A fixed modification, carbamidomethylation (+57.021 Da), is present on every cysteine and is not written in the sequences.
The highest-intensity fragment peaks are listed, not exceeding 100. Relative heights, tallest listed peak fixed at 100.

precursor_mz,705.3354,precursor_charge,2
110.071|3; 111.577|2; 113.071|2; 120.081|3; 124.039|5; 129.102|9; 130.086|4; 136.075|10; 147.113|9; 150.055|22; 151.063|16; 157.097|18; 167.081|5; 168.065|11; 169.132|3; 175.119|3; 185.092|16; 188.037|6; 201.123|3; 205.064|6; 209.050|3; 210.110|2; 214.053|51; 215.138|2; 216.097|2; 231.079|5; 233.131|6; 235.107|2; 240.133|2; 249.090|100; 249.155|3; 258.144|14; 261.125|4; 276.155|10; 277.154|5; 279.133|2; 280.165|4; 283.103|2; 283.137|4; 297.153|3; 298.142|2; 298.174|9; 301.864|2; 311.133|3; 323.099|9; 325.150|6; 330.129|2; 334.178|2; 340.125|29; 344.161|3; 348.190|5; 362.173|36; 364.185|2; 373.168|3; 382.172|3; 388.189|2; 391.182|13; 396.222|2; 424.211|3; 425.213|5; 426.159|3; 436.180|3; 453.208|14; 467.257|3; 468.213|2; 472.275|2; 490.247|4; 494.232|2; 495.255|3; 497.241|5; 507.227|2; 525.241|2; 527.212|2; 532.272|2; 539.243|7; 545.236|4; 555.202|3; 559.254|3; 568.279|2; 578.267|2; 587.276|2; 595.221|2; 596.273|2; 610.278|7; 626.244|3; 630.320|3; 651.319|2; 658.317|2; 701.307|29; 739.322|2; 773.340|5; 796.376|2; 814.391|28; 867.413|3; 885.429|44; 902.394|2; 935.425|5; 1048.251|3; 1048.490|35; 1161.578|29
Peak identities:
y1+ +K 147.11
y2+ +E 276.16
y3+ +D 391.18
y4+ +V 490.25
y7+ +N(-nh3)GG 701.31
y8+ +I 814.39
y9+ +A 885.43
y10+ +Y 1048.49
y11+ +L 1161.58
b2+ +TM(ox) 249.09
b3+ +L 362.17
b4+ +Y 525.24
b5+ +A 596.27
y1-H2O+ 129.10
y1-NH3+ 130.09
y2-H2O+ 258.14
y3-H2O+ 373.17
y8-H2O+ 796.38
y9-H2O+ 867.41
b2-CH4SO+ 185.09
b2-H2O+ 231.08
b3-CH4SO+ 298.17
b3-H2O+ 344.16
b4-H2O+ 507.23
b5-CH4SO+ 532.27
b5-H2O+ 578.27
a3+ 334.18
a4+ 497.24
a5+ 568.28
internal GV 157.10
internal M(ox)L-CO 233.13
internal YA 235.11
internal M(ox)L 261.13
internal LY 277.15
internal N(-nh3)GGV 311.13
internal IN(-nh3)GG 325.15
internal LYA 348.19
Imm-Y 136.08
Rank 1: TM(ox)LYAIN(-nh3)GGVDEK
ID confidence: fair
Precursor neutral mass: 1408.656 Da

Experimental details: Peptides were produced with trypsin as the protease. Setup: Q Exactive, HCD.